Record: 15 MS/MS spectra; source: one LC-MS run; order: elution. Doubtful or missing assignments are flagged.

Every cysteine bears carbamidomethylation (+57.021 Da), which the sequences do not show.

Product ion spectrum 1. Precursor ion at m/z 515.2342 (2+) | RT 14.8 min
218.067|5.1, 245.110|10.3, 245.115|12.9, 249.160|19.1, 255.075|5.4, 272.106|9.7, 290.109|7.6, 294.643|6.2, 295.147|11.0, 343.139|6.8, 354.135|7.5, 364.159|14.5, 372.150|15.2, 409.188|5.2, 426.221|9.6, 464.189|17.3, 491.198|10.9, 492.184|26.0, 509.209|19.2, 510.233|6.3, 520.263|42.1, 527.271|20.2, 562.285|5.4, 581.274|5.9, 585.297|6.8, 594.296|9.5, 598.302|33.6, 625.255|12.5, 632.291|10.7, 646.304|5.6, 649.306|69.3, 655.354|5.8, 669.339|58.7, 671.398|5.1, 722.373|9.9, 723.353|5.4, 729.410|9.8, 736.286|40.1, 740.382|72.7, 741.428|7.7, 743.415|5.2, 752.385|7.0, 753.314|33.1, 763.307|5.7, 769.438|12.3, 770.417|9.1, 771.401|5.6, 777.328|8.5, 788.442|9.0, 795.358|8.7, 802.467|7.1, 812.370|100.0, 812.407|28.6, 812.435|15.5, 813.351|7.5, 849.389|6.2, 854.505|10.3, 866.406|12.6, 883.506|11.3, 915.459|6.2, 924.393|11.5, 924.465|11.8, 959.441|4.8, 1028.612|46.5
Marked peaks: 409.188 = y3, 625.255 = y5, 753.314 = y6, 866.406 = y7, 736.286 = y6-NH3, 849.389 = y7-NH3, 249.160 = a2
First choice: YLQSESM[Oxidation]R (confidence 0.75); or something unlisted (confidence 0.25)
Neutral mass: 1028.454 Da

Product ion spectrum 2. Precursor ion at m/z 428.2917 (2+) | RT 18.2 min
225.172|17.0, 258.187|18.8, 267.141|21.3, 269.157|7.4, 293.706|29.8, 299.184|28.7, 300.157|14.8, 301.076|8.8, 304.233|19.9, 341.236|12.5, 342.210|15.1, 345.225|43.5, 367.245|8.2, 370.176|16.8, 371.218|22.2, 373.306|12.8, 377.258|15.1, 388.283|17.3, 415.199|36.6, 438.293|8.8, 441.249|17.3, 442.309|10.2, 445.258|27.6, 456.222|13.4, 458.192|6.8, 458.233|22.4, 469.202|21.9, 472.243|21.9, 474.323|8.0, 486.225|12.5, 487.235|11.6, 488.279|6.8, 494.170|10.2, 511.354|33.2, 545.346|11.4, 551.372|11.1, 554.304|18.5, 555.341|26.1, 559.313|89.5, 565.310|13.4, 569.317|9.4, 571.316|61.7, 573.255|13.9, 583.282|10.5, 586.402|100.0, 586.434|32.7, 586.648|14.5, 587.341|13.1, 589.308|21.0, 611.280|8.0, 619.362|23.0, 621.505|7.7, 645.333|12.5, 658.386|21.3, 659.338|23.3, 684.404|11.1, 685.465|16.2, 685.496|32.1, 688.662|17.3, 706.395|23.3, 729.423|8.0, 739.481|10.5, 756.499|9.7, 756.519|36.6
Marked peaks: 345.225 = y3, 586.402 = y5, 293.706 = y5^2, 685.465 = y6, 756.499 = y7, 511.354 = b5, 341.236 = b7^2, 739.481 = y7-NH3
First choice: VAVIKAVR (confidence 0.55); or something unlisted (confidence 0.45)
Neutral mass: 854.569 Da

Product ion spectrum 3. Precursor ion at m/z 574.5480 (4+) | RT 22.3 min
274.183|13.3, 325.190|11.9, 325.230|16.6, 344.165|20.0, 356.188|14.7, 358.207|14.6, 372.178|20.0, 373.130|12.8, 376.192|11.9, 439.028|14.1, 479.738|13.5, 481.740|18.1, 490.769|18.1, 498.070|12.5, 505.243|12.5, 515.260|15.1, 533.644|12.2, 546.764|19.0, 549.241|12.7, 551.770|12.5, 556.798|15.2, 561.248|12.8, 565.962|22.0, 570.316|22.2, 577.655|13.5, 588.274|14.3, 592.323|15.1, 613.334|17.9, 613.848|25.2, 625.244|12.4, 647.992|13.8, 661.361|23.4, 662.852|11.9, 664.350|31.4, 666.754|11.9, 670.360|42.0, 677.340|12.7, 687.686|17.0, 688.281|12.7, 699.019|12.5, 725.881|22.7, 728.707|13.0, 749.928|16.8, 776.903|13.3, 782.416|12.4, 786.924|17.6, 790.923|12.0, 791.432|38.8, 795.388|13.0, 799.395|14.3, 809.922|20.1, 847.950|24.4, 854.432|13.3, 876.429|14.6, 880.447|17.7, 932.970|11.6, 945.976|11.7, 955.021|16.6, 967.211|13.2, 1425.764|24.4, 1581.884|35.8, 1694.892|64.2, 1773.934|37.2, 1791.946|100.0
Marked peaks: 556.798 = y9^2, 613.334 = y10^2, 670.360 = y11^2, 790.923 = y13^2, 1694.892 = y14, 847.950 = y14^2, 1791.946 = y15, 699.019 = y18^3, 372.178 = y6-NH3^2, 661.361 = y11-H2O^2, 725.881 = y12-NH3^2, 782.416 = y13-NH3^2, 1773.934 = y15-H2O, 356.188 = internal-NLQ, 373.130 = internal-NEE
First choice: LSSTDPNLQNIPVRNEEGRR (confidence 0.90)
Elemental formula: C94H159N33O34 | Share of listed intensity explained: 35% | Neutral mass: 2294.163 Da | Stretches of unproven order: L1-S2, S3-D5, L8-Q9, P12-R20

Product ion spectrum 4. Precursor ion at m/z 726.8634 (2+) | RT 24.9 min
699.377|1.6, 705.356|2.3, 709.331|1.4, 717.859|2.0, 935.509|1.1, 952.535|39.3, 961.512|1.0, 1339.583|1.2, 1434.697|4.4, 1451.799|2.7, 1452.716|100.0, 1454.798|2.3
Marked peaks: 699.377 = y5, 952.535 = y7, 935.509 = y7-NH3, 717.859 = precursor-H2O^2, 1452.716 = precursor
First choice: AQGEDPRYFTLR (confidence 0.60); or something unlisted (confidence 0.40)
Neutral mass: 1451.712 Da

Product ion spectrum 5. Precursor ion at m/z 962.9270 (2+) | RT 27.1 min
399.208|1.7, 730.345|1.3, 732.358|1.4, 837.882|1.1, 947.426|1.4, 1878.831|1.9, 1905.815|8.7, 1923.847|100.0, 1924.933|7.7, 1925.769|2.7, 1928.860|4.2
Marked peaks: none
First choice: unknown
Neutral mass: 1923.839 Da

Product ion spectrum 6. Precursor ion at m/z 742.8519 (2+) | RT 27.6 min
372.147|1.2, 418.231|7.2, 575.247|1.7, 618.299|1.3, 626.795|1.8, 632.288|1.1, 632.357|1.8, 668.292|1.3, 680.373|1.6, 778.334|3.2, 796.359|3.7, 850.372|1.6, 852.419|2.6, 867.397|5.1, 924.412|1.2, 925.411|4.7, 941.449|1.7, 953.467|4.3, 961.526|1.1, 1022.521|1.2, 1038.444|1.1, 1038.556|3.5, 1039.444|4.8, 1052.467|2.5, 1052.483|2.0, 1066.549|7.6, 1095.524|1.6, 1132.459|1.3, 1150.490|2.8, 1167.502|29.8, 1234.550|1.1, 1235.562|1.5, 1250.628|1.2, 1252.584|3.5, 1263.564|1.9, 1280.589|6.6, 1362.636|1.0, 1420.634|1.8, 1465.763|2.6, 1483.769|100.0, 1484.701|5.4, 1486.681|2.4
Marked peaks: 1038.556 = y9, 1250.628 = y11, 1484.701 = precursor
First choice: M[Oxidation]SDPIVTSSKM[Oxidation]EK (confidence 0.30); or something unlisted (confidence 0.70)
Neutral mass: 1483.689 Da

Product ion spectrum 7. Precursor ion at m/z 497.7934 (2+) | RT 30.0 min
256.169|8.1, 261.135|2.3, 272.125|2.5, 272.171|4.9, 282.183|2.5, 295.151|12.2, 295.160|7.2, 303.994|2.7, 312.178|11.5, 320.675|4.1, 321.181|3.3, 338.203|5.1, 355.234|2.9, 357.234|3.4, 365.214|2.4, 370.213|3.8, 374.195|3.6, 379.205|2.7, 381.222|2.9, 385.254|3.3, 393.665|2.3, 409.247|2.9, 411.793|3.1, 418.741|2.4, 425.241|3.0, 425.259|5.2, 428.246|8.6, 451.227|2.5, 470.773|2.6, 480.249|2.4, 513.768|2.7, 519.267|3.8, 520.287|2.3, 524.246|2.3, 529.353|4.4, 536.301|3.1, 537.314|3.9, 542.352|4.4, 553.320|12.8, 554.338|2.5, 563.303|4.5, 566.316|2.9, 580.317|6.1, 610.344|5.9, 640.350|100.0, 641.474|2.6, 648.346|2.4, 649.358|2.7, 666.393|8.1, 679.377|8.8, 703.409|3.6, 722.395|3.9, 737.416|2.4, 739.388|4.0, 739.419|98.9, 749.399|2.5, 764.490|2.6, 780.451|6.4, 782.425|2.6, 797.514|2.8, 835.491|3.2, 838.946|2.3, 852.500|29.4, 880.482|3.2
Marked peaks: 312.178 = y2, 425.259 = y3, 739.419 = y6, 370.213 = y6^2, 852.500 = y7, 256.169 = b3, 295.151 = y2-NH3, 722.395 = y6-NH3, 428.246 = internal-LKEG
First choice: AALKEGLHR (confidence 0.30); or something unlisted (confidence 0.70)
Neutral mass: 993.572 Da

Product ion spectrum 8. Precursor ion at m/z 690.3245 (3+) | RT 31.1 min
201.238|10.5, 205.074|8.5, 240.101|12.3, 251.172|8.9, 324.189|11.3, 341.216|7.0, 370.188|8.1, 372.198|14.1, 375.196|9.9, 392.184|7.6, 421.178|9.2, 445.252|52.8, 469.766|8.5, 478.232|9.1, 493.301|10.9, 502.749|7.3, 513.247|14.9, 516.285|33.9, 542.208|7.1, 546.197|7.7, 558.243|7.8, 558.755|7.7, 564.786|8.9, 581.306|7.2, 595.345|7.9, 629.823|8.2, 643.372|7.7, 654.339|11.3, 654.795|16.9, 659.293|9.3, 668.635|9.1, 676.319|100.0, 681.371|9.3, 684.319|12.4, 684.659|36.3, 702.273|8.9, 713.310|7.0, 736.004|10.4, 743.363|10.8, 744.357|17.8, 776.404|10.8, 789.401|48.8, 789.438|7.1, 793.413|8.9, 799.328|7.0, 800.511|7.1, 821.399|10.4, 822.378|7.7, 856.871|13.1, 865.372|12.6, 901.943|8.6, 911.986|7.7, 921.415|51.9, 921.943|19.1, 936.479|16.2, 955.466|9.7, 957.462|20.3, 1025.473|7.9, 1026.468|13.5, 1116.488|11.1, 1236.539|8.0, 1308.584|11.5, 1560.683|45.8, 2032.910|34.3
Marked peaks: 445.252 = y4, 516.285 = y5, 676.319 = y6, 789.401 = y7, 936.479 = y8, 1308.584 = y11, 654.795 = y11^2, 1560.683 = y13, 921.415 = y16^2, 341.216 = b3, 659.293 = y6-NH3, 324.189 = b3-NH3, 744.357 = b7-NH3, 372.198 = b7-H2O^2, 955.466 = b9-H2O, 478.232 = b9-H2O^2, 1116.488 = b10-NH3, 558.243 = b10-H2O^2, 684.319 = precursor-H2O^3, 684.659 = precursor-NH3^3
First choice: QVLPAHDPDCFLCAGNVR (confidence 0.99)
Elemental formula: C88H137N27O27S2 | Share of listed intensity explained: 54% | Neutral mass: 2067.952 Da | Stretches of unproven order: Q1-V2, P4-A5, H6-D7, P8-C10, G15-R18

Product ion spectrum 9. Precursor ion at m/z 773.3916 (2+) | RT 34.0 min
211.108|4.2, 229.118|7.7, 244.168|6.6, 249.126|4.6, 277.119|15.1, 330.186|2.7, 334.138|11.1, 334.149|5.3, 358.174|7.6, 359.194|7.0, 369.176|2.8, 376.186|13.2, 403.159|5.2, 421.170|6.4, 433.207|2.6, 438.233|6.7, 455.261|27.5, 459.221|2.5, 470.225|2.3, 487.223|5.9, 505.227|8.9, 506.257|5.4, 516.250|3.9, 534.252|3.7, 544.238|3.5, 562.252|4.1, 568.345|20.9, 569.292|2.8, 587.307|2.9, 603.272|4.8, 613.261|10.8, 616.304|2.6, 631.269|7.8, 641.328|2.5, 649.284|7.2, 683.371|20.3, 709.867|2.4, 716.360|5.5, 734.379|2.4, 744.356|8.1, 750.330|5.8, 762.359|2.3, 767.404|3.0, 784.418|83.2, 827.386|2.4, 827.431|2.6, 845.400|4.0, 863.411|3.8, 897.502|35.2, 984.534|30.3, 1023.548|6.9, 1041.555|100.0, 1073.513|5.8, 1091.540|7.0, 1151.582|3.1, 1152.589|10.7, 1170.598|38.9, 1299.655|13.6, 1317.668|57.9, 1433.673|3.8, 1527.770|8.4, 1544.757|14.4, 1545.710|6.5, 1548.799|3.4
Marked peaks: none
First choice: unidentified
Neutral mass: 1544.769 Da

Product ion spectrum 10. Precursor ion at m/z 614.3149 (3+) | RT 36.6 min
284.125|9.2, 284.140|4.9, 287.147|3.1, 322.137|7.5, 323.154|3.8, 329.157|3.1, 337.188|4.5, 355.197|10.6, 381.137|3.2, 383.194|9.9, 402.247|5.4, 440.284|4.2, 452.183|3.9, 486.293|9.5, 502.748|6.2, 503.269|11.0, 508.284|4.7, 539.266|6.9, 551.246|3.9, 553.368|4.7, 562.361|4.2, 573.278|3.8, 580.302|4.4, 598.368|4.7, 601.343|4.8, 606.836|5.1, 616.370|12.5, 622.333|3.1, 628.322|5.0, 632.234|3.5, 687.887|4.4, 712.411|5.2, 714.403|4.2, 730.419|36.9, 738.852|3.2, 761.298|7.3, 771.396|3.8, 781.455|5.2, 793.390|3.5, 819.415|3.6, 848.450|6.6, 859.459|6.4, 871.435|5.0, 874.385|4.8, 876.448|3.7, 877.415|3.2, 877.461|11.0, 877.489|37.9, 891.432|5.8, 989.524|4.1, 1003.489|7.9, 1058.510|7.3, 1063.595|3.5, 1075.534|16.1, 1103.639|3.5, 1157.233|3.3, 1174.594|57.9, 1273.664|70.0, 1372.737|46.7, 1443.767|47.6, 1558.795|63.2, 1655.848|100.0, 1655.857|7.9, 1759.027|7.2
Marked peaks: 503.269 = y4, 502.748 = y8^2, 1075.534 = y9, 1174.594 = y10, 1273.664 = y11, 1372.737 = y12, 1443.767 = y13, 1558.795 = y14, 1655.857 = y15, 1063.595 = b11, 329.157 = y3-H2O, 761.298 = y6-NH3, 874.385 = y7-NH3, 1058.510 = y9-NH3, 628.322 = y11-H2O^2, 771.396 = y14-NH3^2, 819.415 = y15-H2O^2, 876.448 = y16-H2O^2, 381.137 = b4-NH3, 452.183 = b5-NH3, 551.246 = b6-NH3, 284.125 = internal-PDA, 383.194 = internal-PDAV
First choice: ANPDAVVVAIICDRGDR (confidence 0.99)
Elemental formula: C76H129N25O26S | Share of listed intensity explained: 51% | Neutral mass: 1839.923 Da | Stretches of unproven order: A1-N2, C12-D13, R14-R17

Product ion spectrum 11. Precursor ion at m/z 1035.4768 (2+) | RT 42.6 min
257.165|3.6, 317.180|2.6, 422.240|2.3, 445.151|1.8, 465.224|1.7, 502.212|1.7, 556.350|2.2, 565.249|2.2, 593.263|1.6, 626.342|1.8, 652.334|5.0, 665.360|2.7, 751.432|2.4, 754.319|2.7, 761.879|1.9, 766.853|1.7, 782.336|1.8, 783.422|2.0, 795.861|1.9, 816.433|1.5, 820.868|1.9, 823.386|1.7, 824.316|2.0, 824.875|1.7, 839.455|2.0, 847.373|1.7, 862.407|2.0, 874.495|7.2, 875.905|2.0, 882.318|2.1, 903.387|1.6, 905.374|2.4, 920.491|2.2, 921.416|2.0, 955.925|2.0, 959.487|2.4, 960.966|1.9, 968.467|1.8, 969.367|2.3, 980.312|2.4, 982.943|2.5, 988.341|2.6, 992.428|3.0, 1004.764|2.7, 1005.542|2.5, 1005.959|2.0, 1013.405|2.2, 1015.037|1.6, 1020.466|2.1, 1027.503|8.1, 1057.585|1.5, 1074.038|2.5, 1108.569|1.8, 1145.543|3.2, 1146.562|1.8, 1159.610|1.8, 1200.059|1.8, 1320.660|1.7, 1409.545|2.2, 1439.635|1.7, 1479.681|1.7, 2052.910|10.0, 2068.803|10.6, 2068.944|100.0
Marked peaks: 422.240 = y3, 874.495 = y7, 1005.542 = y8, 1320.660 = y11, 502.212 = b5, 652.334 = y11-NH3^2, 982.943 = y17-H2O^2
First choice: SGEIDM[Oxidation]TNNSMPIELFQK (confidence 0.85); or something unlisted (confidence 0.15)
Elemental formula: C87H140N22O32S2 | Share of listed intensity explained: 9% | Neutral mass: 2068.939 Da | Stretches of unproven order: S1-D5, M6-T7, N8-S10, P12-L15, F16-K18

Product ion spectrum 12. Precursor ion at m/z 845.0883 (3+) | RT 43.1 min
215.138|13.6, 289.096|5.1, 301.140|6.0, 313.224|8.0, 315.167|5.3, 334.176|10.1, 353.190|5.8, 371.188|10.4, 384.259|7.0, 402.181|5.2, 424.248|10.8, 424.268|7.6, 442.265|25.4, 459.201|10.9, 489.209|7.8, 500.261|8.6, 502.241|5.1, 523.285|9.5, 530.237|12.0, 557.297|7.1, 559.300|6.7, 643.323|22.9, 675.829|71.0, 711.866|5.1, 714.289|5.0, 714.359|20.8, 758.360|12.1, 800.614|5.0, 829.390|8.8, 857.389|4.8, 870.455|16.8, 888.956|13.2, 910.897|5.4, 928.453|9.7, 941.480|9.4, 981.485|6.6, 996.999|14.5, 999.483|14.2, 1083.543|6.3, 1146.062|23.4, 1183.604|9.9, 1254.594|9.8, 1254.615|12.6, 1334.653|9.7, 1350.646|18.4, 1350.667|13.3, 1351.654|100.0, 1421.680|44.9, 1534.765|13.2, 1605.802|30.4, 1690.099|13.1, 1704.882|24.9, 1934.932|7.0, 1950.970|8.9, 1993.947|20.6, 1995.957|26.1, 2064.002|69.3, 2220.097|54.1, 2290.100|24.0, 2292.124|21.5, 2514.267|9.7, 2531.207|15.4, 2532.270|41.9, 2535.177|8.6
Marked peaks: 1350.646 = y11, 675.829 = y11^2, 1421.680 = y12, 1534.765 = y13, 1605.802 = y14, 1704.882 = y15, 996.999 = y18^2, 2064.002 = y19, 2220.097 = y21, 1146.062 = y22^2, 371.188 = b4, 758.360 = b8, 829.390 = b9, 928.453 = b10, 999.483 = b11, 1183.604 = b13, 523.285 = b6-H2O, 981.485 = b11-H2O, 215.138 = a2, 289.096 = internal-AGC, 402.181 = internal-CAVA
First choice: ELAGVAGCAVAIAPPEMYIDMAKR (confidence 0.90)
Elemental formula: C110H181N29O33S3 | Share of listed intensity explained: 44% | Neutral mass: 2532.243 Da | Stretches of unproven order: E1-L2, G7-C8, P14-R24

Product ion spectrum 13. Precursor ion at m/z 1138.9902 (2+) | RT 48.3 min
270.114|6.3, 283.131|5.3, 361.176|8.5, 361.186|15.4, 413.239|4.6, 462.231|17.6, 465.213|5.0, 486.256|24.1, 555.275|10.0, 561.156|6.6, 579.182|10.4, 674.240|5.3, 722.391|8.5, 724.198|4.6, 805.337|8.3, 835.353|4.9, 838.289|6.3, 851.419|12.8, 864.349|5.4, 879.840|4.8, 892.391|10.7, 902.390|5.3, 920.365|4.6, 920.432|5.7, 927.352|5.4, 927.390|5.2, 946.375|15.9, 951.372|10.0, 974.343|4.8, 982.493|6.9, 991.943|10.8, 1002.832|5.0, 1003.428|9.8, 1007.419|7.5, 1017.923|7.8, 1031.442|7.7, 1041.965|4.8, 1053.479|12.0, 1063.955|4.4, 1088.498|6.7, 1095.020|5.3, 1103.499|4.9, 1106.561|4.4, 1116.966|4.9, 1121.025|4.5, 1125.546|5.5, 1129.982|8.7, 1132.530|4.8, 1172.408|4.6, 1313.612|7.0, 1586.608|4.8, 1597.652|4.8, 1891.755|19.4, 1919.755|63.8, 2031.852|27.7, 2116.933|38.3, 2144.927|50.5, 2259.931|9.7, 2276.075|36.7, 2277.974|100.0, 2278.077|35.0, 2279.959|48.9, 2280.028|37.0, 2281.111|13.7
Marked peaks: none
First choice: no reliable match
Neutral mass: 2275.966 Da

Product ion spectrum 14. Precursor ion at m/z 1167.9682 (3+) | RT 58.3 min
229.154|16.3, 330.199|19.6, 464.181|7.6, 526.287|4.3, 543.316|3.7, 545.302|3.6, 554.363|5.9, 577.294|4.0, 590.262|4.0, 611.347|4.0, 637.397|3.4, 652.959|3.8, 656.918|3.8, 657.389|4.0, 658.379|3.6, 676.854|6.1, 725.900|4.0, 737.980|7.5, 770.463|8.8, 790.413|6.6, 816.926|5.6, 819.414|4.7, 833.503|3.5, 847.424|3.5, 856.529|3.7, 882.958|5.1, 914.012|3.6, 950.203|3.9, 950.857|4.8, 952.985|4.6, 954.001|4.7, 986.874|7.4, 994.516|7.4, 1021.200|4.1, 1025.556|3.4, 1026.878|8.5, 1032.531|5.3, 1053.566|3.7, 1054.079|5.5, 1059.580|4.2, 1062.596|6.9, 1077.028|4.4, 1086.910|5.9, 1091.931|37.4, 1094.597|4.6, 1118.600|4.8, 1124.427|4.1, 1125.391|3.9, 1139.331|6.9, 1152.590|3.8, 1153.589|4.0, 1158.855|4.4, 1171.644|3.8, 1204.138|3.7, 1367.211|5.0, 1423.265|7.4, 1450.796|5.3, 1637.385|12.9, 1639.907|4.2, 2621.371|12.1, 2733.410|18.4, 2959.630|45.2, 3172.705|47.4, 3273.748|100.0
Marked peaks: none
First choice: unassigned
Neutral mass: 3500.883 Da

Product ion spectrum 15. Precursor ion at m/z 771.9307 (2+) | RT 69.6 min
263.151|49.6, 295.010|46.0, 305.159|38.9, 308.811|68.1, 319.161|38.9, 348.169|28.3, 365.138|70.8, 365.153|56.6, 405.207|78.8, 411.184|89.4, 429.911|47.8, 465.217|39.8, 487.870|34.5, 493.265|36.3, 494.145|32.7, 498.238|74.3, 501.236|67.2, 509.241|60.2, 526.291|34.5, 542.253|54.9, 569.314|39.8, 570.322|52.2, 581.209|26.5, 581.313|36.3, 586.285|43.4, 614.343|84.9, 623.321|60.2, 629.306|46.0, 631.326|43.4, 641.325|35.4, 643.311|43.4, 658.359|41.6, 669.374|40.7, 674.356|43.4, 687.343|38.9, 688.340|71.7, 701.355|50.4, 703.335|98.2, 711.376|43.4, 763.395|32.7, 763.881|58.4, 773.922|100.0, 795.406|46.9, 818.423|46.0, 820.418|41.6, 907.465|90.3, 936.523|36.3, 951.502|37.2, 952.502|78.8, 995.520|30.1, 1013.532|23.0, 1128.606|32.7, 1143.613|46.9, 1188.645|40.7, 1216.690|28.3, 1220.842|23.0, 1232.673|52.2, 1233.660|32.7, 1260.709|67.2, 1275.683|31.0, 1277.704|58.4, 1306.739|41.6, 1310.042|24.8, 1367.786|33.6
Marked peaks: none
First choice: not identified
Neutral mass: 1541.847 Da

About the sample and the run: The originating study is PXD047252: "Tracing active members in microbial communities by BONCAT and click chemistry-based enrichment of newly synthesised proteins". Species in the dataset: Saccharomyces cerevisiae and Escherichia coli str. K-12 substr. W3110. Sample details: extract: newly synthesised protein eluate (amino acid-blocked streptavidin beads). Digestion enzyme: trypsin. The spectra were recorded on Bruker Daltonics timsTOF series.